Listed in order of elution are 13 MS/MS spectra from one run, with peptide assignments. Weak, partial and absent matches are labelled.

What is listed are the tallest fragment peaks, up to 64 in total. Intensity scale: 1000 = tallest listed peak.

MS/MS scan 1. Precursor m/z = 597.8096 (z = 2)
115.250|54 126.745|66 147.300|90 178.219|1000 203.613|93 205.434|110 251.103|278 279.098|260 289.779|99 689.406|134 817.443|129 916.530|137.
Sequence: DYVQK(+114.04)AQTK 0.80; DYVQKAQTK(+114.04) 0.10
Positional isomers that this scan does not fully resolve.
Peak identities, assuming the first:
251.103 → a2
279.098 → b2
916.530 → y7
689.406 → y5
817.443 → y6

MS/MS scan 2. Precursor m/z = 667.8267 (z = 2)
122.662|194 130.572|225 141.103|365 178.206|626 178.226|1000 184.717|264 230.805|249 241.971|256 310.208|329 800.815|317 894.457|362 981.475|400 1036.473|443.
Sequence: (-17.03)-QK(+114.04)SFQTGTNAR 0.60
Peak identities:
981.475 → y9
894.457 → y8

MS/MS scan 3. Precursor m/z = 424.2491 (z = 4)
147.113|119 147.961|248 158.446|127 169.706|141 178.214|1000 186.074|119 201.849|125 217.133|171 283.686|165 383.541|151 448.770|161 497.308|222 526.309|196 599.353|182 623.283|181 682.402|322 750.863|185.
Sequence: TGKPLPFGTLGVHK(+114.04)K 0.90
Calculated mass: 1692.9675 Da | Precursor mass error: -0.1 ppm | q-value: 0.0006
Peak identities:
682.402 → y5
497.308 → b5
526.309 → y3
448.770 → y7²⁺
147.113 → y1

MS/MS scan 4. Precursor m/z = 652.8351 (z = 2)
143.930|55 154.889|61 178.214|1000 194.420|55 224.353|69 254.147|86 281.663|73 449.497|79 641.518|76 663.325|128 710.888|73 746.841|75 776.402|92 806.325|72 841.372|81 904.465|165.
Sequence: GTLEQIMK(+114.04)DR 0.90
Calculated mass: 1303.6554 Da | Precursor mass error: +0.2 ppm | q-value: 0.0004
Peak identities:
904.465 → y6
663.325 → y4
776.402 → y5
254.147 → b3-H2O

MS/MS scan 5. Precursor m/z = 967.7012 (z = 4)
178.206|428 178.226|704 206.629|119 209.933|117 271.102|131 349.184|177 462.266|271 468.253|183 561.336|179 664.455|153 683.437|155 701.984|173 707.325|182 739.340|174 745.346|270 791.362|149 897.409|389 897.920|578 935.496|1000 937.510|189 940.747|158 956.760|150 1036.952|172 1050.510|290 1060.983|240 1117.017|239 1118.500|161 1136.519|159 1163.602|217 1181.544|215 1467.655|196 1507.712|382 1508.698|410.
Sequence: HGGYKPSDEHK(+114.04)TDLNPDNLQGGDDLDPNYVLSSR 0.55; HGGYK(+114.04)PSDEHKTDLNPDNLQGGDDLDPNYVLSSR 0.35
Positional isomers that this scan does not fully resolve.
Peak identities, assuming the first:
935.496 → y8
897.409 → b15²⁺
1507.712 → y14
1050.510 → y9
462.266 → y4
745.346 → y14-H2O²⁺
1117.017 → b19²⁺
1163.602 → y10
468.253 → y8²⁺
707.325 → b18³⁺
561.336 → y5
349.184 → y3

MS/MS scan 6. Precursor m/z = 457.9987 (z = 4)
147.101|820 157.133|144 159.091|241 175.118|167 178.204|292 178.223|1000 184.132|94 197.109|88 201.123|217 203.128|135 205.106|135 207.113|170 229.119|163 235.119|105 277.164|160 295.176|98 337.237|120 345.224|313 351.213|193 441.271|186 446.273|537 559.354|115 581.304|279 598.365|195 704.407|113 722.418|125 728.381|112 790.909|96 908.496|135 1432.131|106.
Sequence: VEAK(+114.04)LEHWYITGLR 0.99
Calculated mass: 1827.9632 Da | Precursor mass error: +1.4 ppm | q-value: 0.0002
Peak identities:
446.273 → y4
345.224 → y3
159.091 → Imm-W
201.123 → a2
175.118 → y1
229.119 → b2
908.496 → y7
722.418 → y6
559.354 → y5
704.407 → y6-H2O

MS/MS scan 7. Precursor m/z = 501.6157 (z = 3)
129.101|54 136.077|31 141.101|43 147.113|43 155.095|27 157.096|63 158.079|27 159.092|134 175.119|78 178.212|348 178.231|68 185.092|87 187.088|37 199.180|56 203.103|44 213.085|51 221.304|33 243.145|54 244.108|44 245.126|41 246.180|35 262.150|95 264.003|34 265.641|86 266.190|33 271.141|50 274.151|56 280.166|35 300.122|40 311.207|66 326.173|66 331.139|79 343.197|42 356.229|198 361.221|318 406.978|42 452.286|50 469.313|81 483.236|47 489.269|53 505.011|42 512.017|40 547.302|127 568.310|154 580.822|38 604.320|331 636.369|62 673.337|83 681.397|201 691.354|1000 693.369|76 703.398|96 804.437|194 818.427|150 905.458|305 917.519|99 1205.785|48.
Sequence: ETLK(+114.04)LISGWVSR 0.99
Calculated mass: 1501.8253 Da | Precursor mass error: -0.0 ppm | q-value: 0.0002
Peak identities:
691.354 → y6
604.320 → y5
361.221 → y3
681.397 → b5-H2O
356.229 → int. LK(+114.04)
804.437 → y7
568.310 → b4-H2O
159.092 → Imm-W
547.302 → y4
917.519 → y8
262.150 → y2
265.641 → y4-NH3²⁺
673.337 → y6-H2O
469.313 → int. LK(+114.04)L
331.139 → int. SGW
175.119 → y1
326.173 → b3-H2O
274.151 → y4²⁺
213.085 → b2-H2O
203.103 → a2
244.108 → int. GW
245.126 → y2-NH3

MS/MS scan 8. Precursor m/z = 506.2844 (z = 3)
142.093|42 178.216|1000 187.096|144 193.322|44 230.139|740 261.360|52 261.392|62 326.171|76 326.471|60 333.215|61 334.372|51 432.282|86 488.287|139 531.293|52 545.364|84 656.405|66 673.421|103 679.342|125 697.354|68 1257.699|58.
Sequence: EK(+114.04)PDIFQLVSVK 0.90
Calculated mass: 1515.8297 Da | Precursor mass error: +1.1 ppm | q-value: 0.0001
Peak identities:
679.342 → b5-H2O
673.421 → y6
432.282 → y4
545.364 → y5
697.354 → b5
656.405 → y6-NH3
333.215 → y3

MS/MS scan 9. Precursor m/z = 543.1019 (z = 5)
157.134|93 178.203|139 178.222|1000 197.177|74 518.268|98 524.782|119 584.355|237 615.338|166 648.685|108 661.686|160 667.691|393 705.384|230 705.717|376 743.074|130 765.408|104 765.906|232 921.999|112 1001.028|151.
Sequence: IAAQTLLGTAK(+114.04)MLLHEGQHPAQLR 0.90
Calculated mass: 2710.4701 Da | Precursor mass error: +1.1 ppm | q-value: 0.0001
Peak identities:
667.691 → y17³⁺
705.717 → y18³⁺ 13C
584.355 → y5
705.384 → y18³⁺
1001.028 → y17²⁺
743.074 → y19³⁺
921.999 → y15²⁺
648.685 → y16³⁺
765.408 → y13²⁺
518.268 → y9²⁺
157.134 → a2

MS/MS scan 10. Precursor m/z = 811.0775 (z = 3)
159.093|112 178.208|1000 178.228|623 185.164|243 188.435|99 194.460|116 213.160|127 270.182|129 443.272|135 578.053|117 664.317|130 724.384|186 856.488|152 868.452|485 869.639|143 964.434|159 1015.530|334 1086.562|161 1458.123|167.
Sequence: IVGLDQVTGMTETAFGSAYK(+114.04)TK 0.55
Peak identities:
868.452 → y7
1015.530 → y8
185.164 → a2
1086.562 → y9
270.182 → b3
213.160 → b2

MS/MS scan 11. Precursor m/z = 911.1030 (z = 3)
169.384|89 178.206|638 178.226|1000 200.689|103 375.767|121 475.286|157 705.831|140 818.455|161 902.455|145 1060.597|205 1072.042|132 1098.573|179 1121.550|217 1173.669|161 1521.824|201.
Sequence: VGSDMTSQQEFTSC(+57.02)LK(+114.04)ETLSGLAK 0.90
Calculated mass: 2730.2840 Da | Precursor mass error: +1.1 ppm | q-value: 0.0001
Peak identities:
1121.550 → y19²⁺
1060.597 → y9
1173.669 → y10
818.455 → y8
475.286 → y5

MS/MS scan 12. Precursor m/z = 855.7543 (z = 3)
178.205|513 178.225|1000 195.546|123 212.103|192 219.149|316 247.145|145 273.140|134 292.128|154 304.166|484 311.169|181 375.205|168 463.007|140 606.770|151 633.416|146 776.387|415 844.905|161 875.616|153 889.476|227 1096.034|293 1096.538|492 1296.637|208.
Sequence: VFGAPNVVEDEIDQYLSK(+114.04)QDGK 0.55
Peak identities:
1096.538 → y18²⁺ 13C
304.166 → b3
776.387 → y6
219.149 → a2
1096.034 → y18²⁺
889.476 → y7
375.205 → b4
247.145 → b2

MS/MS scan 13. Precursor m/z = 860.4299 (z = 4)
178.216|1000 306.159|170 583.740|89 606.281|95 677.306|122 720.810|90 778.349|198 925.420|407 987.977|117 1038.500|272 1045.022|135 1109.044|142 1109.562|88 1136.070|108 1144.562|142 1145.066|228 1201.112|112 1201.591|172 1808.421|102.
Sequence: LMNVIEK(+114.04)ERVPYTDDGLEAIIFTAQGDMR 0.90
Calculated mass: 3437.6959 Da | Precursor mass error: -1.6 ppm | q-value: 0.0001
Peak identities:
925.420 → y8
1038.500 → y9
1145.066 → b19²⁺ 13C
778.349 → y7
306.159 → y2
1109.044 → b18²⁺
1144.562 → b19²⁺
677.306 → y6
987.977 → b16²⁺
1201.112 → b20²⁺

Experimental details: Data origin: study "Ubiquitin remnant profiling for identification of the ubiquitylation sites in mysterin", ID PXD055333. Sample species: Homo sapiens. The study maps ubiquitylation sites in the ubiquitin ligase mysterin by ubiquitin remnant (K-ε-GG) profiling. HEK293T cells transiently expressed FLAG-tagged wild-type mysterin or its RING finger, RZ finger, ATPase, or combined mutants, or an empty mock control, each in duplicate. Experimental condition: strain: HEK293T; material: cells; genotype: mysterin RING finger and ATPase mutant (H4014N/K2426A/K2775A) overexpression; extract: K-ε-GG ubiquitin remnant peptide enrichment. Proteolysis was carried out with trypsin. Note that the data were acquired on Orbitrap Fusion Lumos with HCD fragmentation.